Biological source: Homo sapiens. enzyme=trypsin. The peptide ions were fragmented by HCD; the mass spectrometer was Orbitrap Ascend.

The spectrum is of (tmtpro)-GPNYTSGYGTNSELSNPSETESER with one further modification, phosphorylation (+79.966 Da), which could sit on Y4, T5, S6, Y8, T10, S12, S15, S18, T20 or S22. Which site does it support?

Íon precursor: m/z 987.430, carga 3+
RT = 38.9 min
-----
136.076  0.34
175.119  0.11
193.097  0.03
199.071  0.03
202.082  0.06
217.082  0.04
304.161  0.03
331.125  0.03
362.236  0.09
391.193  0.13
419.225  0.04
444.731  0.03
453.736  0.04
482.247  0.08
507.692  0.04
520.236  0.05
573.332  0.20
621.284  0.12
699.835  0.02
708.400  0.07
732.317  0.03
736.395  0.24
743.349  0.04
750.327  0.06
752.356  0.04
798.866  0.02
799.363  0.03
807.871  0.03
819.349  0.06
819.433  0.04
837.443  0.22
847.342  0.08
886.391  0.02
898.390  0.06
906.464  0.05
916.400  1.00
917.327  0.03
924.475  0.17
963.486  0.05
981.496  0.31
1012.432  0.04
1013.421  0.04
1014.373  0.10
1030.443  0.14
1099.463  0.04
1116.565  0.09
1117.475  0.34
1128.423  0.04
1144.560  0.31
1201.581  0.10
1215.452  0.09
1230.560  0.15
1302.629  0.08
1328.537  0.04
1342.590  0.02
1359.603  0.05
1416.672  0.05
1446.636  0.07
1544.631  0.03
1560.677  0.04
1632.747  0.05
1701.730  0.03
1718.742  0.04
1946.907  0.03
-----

The observation of y5 at 621.284 and y6 at 750.327 is consistent with S18 and inconsistent with T20. Evidence: y8 2+ at 507.692, y8 at 1014.373 and y9 at 1128.423. Fits S18. Does not fit S15. What is seen for y3 at 391.193, y5 at 621.284 and y6 at 750.327 fits S18 and does not fit S22. The site is S18: (tmtpro)-GPNYTSGYGTNSELSNPS(ph)ETESER.

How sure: confident, 99%
Matched peaks: Imm-Y 136.076, y1 175.119, internal-SE-H2O 199.071, internal-NS 202.082, internal-SE 217.082, y2 304.161, internal-NSE 331.125, b1 362.236, y3 391.193, y8 2+ 507.692, y4 520.236, b3 573.332, y5 621.284, a4 708.400, y6-H2O 732.317, b4 736.395, y6 750.327, y7-H3PO4 819.349, b5-H2O 819.433, b5 837.443, b6-H2O 906.464, y8-H3PO4 916.400, y7 917.327, b6 924.475, b7-H2O 963.486, b7 981.496, y8 1014.373, y9-H3PO4 1030.443, a8 1116.565, y10-H3PO4 1117.475, y9 1128.423, b8 1144.560, b9 1201.581, y10 1215.452, y11-H3PO4 1230.560, b10 1302.629, y11 1328.537, y12-H3PO4 1359.603, b11 1416.672, y13-H3PO4 1446.636, y14-H3PO4 1560.677, b13 1632.747, y16-H3PO4 1718.742, b16 1946.907